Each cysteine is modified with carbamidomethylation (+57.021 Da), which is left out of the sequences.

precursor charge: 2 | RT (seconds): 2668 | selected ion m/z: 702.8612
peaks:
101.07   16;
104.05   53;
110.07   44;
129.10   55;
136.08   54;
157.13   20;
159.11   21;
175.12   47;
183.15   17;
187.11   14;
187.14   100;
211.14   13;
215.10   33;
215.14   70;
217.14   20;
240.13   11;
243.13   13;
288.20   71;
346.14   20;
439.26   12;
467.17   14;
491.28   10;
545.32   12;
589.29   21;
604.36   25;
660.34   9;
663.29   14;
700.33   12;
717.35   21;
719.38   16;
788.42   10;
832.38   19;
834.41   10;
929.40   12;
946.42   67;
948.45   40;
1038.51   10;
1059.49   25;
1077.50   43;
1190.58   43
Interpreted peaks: Imm-M 104.05, y1 175.12, a2 187.14, b2 215.14, int LE 243.13, b4-H2O 439.26, y4 491.28, y5 604.36, y6 719.38, y7 834.41, y8 948.45, y9-H2O 1059.49, y9 1077.50, y10 1190.58
ID: TLLENDDLGMKR
Match probability: 0.99
Formula: C58H101N17O21S | Precursor mass error: -0.0 ppm | Matched intensity: 45% | Backbone bonds with an ion: 8 of 11 | Source protein: Vitellogenin domain-containing protein (DPMN_192633, A0A9D4BFA6) | Neutral mass: 1403.708 Da
Looks chimeric with: VDMINDQGEDIR, 2+, precursor 702.83. Ions: b2 215.10, y2 288.20, b3 346.14, y5 589.29, y6 717.35, y7 832.38, y8 946.42

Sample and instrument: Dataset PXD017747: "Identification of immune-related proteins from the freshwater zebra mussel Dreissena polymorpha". Source species: Dreissena polymorpha. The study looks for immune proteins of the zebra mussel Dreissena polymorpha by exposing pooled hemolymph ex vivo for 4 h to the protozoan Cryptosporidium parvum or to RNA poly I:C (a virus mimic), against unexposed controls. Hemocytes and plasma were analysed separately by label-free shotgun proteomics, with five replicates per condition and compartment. Enzyme used for proteolysis: trypsin. Instrument of acquisition: Q Exactive HF.